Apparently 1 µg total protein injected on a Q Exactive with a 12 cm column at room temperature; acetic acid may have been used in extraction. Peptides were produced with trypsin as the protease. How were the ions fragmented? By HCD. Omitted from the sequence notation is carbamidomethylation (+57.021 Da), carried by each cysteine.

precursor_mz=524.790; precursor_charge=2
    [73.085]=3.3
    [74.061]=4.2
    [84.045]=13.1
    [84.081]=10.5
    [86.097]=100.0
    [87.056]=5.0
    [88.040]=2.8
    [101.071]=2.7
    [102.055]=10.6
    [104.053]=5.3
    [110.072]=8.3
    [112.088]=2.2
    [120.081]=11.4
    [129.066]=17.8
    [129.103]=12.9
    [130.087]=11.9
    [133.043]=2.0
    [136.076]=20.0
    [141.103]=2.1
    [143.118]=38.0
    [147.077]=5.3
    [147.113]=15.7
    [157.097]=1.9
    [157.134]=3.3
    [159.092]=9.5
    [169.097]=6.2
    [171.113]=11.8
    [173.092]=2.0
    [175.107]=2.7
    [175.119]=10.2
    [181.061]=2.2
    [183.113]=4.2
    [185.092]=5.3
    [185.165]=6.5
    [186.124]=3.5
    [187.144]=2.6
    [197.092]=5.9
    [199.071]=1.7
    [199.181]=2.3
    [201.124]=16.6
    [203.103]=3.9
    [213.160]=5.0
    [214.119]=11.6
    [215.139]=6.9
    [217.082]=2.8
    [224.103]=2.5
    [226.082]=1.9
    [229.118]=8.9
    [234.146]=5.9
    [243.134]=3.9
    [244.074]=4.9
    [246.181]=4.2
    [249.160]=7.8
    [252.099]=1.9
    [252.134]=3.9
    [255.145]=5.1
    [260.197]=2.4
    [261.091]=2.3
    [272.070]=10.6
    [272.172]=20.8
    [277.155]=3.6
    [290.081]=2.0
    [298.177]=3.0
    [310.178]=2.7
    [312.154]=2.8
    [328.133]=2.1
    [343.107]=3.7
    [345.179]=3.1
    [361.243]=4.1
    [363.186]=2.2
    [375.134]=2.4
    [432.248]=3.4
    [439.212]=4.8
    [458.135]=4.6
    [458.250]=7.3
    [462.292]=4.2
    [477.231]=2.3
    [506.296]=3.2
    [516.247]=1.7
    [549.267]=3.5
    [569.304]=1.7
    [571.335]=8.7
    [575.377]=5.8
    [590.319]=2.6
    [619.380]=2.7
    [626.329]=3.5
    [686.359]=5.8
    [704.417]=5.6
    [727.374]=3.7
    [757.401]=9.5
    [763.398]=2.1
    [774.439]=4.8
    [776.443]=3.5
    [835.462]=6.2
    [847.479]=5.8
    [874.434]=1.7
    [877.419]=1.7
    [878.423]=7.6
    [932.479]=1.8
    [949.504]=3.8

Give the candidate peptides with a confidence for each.
VNMELTTLK - 99%

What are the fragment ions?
{"147.113": "y1", "260.197": "y2", "361.243": "y3", "462.292": "y4", "575.377": "y5", "704.417": "y6", "835.462": "y7", "949.504": "y8", "214.119": "b2", "129.103": "y1-H2O", "130.087": "y1-NH3", "932.479": "y8-NH3", "197.092": "b2-NH3", "328.133": "b3-NH3", "186.124": "a2", "375.134": "internal-NME", "74.061": "Imm-T", "84.045": "Imm-E-H2O", "84.081": "Imm-K-NH3", "86.097": "Imm-L/I", "87.056": "Imm-N", "102.055": "Imm-E", "104.053": "Imm-M"}
Likely co-fragmented peptide: AVDTLWESK [z=2] - b2 171.113, y2 234.146, y3 363.186, y4 549.267, y6 763.398, y7 878.423